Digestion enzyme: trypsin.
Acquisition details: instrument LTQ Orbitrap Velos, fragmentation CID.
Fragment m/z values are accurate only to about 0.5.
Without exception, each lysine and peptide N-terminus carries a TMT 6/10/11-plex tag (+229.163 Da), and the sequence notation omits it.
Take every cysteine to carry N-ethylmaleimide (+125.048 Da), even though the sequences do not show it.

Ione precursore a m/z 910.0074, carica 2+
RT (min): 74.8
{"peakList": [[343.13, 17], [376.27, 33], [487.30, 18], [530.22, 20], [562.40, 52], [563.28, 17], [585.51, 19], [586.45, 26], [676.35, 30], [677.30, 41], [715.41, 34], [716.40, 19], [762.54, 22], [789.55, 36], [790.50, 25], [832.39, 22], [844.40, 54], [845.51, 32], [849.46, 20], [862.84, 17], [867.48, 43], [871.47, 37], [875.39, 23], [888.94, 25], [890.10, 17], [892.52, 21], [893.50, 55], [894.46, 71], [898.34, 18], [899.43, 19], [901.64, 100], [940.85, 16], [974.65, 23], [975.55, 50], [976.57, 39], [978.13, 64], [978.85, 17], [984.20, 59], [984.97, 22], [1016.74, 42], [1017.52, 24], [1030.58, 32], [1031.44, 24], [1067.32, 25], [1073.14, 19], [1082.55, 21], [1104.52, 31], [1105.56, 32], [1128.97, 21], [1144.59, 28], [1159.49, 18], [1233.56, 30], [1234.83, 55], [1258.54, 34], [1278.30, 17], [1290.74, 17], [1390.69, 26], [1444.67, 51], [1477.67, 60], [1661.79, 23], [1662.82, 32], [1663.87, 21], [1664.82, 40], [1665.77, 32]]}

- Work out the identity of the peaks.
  {"b6+": 844.40, "y3+": 562.40, "y6+": 975.55, "y6+ isotope": 976.57, "y5+": 789.55, "b5+": 715.41, "y1+": 376.27, "b6+ isotope": 845.51, "b7+": 1030.58, "y7+": 1104.52, "y8+": 1233.56, "y4+": 676.35, "b4+": 586.45, "b7+ isotope": 1031.44, "b5+ isotope": 716.40, "b3+": 487.30, "y3+ isotope": 563.28, "b1+": 343.13}

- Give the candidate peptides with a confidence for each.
  LSGVEEWINGEK
Chance of being right: 99%
Competing matches: n/a

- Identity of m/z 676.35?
  The ion y4+ accounts for m/z 676.35: the last 4 residues (NGEK), charge 1+.

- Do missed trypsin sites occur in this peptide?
  Count: 0.

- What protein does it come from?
  Sodium/nucleoside cotransporter 2 (Slc28a2, O88627), residues 509 to 520; it is shared, with other genes numbering 1.